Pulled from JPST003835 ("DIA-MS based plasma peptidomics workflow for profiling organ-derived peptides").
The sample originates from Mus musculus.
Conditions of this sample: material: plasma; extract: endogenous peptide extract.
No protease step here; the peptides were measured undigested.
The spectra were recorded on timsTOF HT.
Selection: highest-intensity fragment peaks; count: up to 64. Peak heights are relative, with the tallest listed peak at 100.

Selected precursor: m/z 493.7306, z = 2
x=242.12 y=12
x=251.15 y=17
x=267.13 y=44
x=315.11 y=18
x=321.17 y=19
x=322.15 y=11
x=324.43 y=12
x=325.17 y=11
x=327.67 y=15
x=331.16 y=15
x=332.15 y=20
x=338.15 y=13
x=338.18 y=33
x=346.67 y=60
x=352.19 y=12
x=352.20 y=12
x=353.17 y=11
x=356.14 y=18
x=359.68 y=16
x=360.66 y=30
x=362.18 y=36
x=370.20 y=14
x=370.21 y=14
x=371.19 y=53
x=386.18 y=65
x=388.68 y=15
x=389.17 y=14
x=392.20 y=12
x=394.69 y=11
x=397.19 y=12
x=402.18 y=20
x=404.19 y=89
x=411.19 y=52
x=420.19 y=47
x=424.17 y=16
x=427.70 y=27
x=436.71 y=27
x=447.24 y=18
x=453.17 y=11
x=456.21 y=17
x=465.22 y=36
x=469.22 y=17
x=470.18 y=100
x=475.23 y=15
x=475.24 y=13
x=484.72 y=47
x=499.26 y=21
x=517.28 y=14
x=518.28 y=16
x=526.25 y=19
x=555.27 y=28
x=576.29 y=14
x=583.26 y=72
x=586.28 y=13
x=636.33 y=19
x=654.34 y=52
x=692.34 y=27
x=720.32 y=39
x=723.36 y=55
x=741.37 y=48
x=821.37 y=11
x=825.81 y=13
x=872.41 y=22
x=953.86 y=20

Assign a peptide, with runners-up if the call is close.
GGMSHLHTF - 0.99

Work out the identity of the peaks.
internal HL = 251.15; y2 = 267.13; b4-H2O = 315.11; y5^2 = 327.67; internal SHL = 338.18; internal LHT = 352.20; internal MSH = 356.14; b7^2 = 360.66; y6-H2O^2 = 362.18; y6^2 = 371.19; y3-H2O = 386.18; b8-H2O^2 = 402.18; y3 = 404.19; b8^2 = 411.19; y7-H2O^2 = 427.70; y7^2 = 436.71; y8-H2O^2 = 456.21; y8^2 = 465.22; internal MSHL = 469.22; b5 = 470.18; parent-H2O^2 = 484.72; y4-H2O = 499.26; y4 = 517.28; a6 = 555.27; b6 = 583.26; y5-H2O = 636.33; y5 = 654.34; b7 = 720.32; y6-H2O = 723.36; y6 = 741.37; b8 = 821.37; y7 = 872.41

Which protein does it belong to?
Tripartite motif-containing protein 14 (Trim14, Q8BVW3), residues 407 to 415.

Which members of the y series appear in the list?
y2, y3, y4, y5, y6, y7 and y8.

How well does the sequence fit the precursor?
Theoretical m/z = 493.7293, thus error = +2.7 ppm.

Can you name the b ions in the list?
b5, b6, b7 and b8.